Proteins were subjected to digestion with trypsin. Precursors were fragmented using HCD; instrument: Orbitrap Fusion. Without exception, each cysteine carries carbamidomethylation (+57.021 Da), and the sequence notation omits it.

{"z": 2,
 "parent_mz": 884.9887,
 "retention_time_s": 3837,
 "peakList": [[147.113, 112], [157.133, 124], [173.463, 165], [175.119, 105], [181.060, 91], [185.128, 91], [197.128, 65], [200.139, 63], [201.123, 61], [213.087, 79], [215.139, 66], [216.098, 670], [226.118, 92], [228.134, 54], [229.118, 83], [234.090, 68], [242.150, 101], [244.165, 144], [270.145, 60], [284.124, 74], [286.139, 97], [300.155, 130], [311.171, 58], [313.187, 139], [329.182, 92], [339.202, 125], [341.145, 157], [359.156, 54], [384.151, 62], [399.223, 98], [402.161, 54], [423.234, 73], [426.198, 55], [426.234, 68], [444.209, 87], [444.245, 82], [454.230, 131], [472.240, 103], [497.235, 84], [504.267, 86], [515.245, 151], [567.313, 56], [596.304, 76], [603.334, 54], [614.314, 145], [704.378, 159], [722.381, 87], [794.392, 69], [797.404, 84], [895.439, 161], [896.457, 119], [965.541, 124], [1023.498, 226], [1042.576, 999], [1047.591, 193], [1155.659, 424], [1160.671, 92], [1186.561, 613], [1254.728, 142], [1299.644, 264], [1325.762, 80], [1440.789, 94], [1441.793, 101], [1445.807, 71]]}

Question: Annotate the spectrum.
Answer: 147.113: y_1 +K, 504.267: y_4 +EEV, 603.334: y_5 +V, 704.378: y_6 +T, 1042.576: y_9 +PQI, 1155.659: y_10 +L, 1254.728: y_11 +V, 1325.762: y_12 +A, 1440.789: y_13 +D, 216.098: b_2 +SQ, 329.182: b_3 +I, 444.209: b_4 +D, 515.245: b_5 +A, 614.314: b_6 +V, 311.171: b_3-H2O, 426.198: b_4-H2O, 497.235: b_5-H2O, 596.304: b_6-H2O, 1047.591: b_10-H2O, 197.128: int(IT-H2O), 201.123: int(TV), 215.139: int(IT), 226.118: int(PQ), 229.118: int(ID), 242.150: int(QI), 286.139: int(DAV), 300.155: int(IDA), 339.202: int(LPQ), 399.223: int(IDAV), 1441.793: y_13 isotope

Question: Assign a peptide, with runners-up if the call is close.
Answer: SQIDAVLPQITVEEVK
How sure: 0.99
Competing matches: none close

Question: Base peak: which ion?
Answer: The peak at m/z 1042.576 is y_9: the last 9 residues (PQITVEEVK), charge 1+.

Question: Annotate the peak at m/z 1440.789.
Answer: The peak at m/z 1440.789 is assigned to y_13, which represents the last 13 residues (DAVLPQITVEEVK), charge 1+.

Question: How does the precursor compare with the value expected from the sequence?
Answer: +0.6 ppm, based on a calculated m/z of 884.9882.